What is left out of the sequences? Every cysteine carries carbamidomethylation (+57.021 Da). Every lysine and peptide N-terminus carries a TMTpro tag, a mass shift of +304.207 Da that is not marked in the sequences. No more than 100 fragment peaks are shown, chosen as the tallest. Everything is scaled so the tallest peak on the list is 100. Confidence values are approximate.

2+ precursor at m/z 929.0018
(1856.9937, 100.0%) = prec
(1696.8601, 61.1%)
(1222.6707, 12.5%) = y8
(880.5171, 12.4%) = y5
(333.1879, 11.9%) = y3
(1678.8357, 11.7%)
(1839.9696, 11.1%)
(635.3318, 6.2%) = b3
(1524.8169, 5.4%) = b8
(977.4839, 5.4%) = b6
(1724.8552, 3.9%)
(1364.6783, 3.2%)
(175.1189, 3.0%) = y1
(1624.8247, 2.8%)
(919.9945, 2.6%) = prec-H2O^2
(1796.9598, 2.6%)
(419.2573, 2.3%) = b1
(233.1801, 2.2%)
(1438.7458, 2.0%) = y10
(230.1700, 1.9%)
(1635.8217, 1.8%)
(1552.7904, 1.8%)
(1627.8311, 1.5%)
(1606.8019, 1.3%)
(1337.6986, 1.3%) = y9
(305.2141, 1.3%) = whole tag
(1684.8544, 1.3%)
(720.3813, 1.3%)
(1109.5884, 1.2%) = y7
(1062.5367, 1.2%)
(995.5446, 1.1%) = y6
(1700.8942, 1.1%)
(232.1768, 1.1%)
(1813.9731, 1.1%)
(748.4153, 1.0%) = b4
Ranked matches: {"NTDLNDKDASR": "99%"}
Error: +0.3 ppm
Explained intensity: 60%
Bonds covered: 8 of 10
Order taken from the database: K7-D8, A9-S10

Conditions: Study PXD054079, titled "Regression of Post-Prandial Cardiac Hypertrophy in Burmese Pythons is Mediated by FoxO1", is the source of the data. The sample was sourced from Python bivittatus. The sample: material: heart ventricle tissue; mixed: pooled feeding timepoints (TMT multiplex). Peptides were produced with trypsin as the protease. Instrument = Q Exactive HF-X. Processing: isotope clusters collapsed and converted to charge 1; other peaks left as measured.